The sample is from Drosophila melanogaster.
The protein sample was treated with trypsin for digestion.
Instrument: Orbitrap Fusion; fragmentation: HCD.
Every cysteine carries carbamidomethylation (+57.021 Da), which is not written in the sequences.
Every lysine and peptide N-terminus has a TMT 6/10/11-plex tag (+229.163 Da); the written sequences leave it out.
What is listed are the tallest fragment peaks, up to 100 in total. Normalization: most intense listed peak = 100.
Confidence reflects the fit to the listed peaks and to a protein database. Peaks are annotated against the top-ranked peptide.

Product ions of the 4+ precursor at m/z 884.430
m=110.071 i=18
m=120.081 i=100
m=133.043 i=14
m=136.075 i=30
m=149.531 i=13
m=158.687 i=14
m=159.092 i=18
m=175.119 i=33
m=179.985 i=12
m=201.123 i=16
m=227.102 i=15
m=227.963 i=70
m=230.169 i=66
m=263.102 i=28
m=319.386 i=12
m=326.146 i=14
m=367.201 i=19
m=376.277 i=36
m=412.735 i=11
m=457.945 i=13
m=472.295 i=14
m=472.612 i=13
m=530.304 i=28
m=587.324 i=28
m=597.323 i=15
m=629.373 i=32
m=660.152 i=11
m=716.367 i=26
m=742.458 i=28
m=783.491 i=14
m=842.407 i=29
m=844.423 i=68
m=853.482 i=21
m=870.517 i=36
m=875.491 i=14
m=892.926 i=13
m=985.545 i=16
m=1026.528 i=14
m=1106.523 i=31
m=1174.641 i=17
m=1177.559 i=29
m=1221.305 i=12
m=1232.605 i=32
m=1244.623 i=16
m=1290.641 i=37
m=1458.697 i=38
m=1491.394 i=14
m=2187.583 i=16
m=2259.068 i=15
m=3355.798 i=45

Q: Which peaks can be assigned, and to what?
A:
175.119: y1
530.304: y4
629.373: y5
742.458: y6
870.517: y7
985.545: y8
1232.605: y10
1458.697: y12
472.295: b2
587.324: b3
716.367: b4
844.423: b5
1106.523: b7
1177.559: b8
1290.641: b9
853.482: y7-NH3
201.123: int. LS
227.102: int. PE
263.102: int. FD
326.146: int. NGPG
120.081: F immonium
133.043: C(cam) immonium
230.169: cleaved tag

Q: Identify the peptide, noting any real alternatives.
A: LEDEQFDALFLSNGPGNPESCDQIVQQVR
Est. probability: 99%

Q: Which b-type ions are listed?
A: b2, b3, b4, b5, b7, b8 and b9.